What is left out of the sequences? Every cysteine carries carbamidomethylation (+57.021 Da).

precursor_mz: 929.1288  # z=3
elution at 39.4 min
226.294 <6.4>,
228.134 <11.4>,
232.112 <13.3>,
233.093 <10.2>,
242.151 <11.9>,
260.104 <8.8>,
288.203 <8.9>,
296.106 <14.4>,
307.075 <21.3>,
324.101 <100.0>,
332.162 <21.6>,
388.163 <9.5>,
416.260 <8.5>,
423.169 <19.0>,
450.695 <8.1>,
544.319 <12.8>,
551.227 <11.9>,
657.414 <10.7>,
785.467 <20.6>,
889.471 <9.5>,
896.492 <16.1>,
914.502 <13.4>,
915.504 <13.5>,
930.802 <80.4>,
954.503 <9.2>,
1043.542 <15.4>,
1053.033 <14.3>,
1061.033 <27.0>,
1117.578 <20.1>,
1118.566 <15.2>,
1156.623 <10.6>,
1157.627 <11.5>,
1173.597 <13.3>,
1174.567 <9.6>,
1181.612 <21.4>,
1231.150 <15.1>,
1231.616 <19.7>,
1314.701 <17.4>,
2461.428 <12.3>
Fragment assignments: y8 at 896.492, y21(2+) at 1231.616, b2 at 324.101, a2 at 296.106, internal VAA at 242.151
Sequence: CYSVAAQFEECR[Label:13C(6)15N(4)]EK[Label:13C(6)15N(2)]ITEMPGIIK[Label:13C(6)15N(2)] (prob. 45%)

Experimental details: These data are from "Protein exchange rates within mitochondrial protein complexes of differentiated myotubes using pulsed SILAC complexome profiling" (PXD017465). Material from Mus musculus was analysed. Differentiated mouse C2C12 myotubes were pulse-labelled with heavy SILAC amino acids for 6 or 7 hours. Mitochondrial complexes were separated by blue native PAGE and the gel was cut into 48 slices, to measure protein exchange rates within mitochondrial complexes. Proteins were proteolysed with trypsin. The spectra come from Q Exactive, and fragmentation was by HCD.